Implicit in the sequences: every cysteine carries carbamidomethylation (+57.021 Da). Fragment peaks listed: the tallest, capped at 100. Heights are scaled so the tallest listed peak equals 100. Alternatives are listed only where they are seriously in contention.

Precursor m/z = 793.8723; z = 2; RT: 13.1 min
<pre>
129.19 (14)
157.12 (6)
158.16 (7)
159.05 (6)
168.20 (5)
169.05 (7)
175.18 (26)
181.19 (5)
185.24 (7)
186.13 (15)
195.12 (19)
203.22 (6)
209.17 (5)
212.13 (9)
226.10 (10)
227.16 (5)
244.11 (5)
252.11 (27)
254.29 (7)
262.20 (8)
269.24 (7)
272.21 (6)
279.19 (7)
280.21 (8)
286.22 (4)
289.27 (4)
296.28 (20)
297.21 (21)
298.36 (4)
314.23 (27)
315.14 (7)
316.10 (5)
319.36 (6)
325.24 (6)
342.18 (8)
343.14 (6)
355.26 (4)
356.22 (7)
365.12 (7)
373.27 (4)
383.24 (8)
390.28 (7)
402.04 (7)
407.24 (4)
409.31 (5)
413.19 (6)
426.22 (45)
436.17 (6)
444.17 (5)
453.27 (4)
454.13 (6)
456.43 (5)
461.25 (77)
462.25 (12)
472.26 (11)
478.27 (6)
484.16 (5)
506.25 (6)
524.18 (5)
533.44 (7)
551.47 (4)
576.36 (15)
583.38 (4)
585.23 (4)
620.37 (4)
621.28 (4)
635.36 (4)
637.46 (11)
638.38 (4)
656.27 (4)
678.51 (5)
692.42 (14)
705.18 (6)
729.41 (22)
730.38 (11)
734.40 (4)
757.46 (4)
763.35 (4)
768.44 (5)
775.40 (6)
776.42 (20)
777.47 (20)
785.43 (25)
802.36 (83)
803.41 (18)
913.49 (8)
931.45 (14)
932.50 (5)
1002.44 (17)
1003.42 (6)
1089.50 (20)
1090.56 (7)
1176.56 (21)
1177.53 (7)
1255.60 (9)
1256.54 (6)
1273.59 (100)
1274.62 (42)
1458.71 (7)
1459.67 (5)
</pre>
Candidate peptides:
* KGQPSSAEPEDAAGSR, 99%
Chemical formula: C63H103N21O27
Theoretical neutral mass: 1585.7332 Da
Intensity explained: 57%
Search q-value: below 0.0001
Protein: Tumor necrosis factor alpha-induced protein 2 (TNFAIP2, Q03169)
Residues: 54-69
Protein's organism: Homo sapiens
Residues whose order the peaks leave open: P9-E10, A13-G14
Matched peaks:
| m/z | ion |
|---|---|
| 1273.59 | y13 |
| 802.36 | y8 |
| 461.25 | y5 |
| 1274.62 | y13+i |
| 314.23 | b3 |
| 175.18 | y1 |
| 1176.56 | y12 |
| 297.21 | b3-NH3 |
| 1089.50 | y11 |
| 296.28 | b3-H2O |
| 803.41 | y8+i |
| 1002.44 | y10 |
| 576.36 | y6 |
| 186.13 | b2 |
| 692.42 | y14-H2O(2+) |
| 931.45 | y9 |
| 462.25 | y5+i |
| 637.46 | y13(2+) |
| 1255.60 | y13-H2O |
| 262.20 | y2 |
| 913.49 | y9-H2O |
| 383.24 | a4 |
| 1177.53 | y12+i |
| 1090.56 | y11+i |
| 169.05 | b2-NH3 |
| 390.28 | y4 |
| 1458.71 | y15 |
| 1003.42 | y10+i |
| 157.12 | y1-H2O |
| 168.20 | b2-H2O |
| 932.50 | y9+i |
| 244.11 | y2-H2O |
| 444.17 | y5-NH3 |
| 1459.67 | y15+i |
| 768.44 | b8-NH3 |
| 585.23 | b6 |
| 656.27 | b7 |
| 286.22 | a3 |
| 373.27 | y4-NH3 |

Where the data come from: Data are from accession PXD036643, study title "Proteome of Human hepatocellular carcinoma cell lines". Sample species: Homo sapiens. Sample conditions: run type: fraction series; strain: HCCLM3; material: cultured cells; health: hepatocellular carcinoma; medium: DMEM with 10% fetal bovine serum; extract: whole-cell lysate tryptic peptides, high-pH reversed-phase fractionated; fraction: 1. The peptides come from proteins digested with trypsin. Measured on Q Exactive HF (HCD). Low-resolution MS/MS; allow 0.5 m/z on fragment masses.